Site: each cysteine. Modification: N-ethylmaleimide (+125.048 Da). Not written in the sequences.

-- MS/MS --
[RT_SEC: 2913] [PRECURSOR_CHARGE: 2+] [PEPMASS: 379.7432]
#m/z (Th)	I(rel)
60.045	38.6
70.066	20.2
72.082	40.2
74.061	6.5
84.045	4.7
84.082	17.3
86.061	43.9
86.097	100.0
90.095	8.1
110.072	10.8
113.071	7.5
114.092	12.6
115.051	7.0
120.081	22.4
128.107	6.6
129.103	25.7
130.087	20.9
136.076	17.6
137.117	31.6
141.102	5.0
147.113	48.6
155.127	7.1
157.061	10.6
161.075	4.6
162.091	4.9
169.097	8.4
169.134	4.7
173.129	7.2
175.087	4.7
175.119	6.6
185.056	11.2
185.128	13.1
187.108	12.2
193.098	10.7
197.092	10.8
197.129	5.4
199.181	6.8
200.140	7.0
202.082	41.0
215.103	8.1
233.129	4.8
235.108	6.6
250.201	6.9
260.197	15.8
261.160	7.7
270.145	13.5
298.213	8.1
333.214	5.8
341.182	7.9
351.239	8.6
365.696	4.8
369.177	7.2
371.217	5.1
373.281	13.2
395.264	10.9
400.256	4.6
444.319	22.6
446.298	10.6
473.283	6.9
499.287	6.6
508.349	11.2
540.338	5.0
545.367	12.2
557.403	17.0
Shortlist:
1. SNIALIK | 55%
2. SNAILLK | 40%
Different peptides fit this precursor.
Assigned peaks, taking the likeliest candidate:
60.045,a1
84.082,imm. K-NH3
86.097,imm. L/I
129.103,y1-H2O
130.087,y1-NH3
147.113,y1
185.056,b2-NH3
202.082,b2
260.197,y2
298.213,internal-IAL
369.177,b4-NH3
373.281,y3
444.319,y4
499.287,b5
557.403,y5

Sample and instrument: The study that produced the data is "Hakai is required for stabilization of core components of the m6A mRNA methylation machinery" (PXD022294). The sample is from Drosophila melanogaster. Recorded for this sample: strain: S2R+; material: cells; silac mix: Hakai knockdown (heavy) vs lacZ control knockdown (light), forward. Digestion of the proteins employed trypsin. Spectra were recorded on Q Exactive Plus using HCD fragmentation.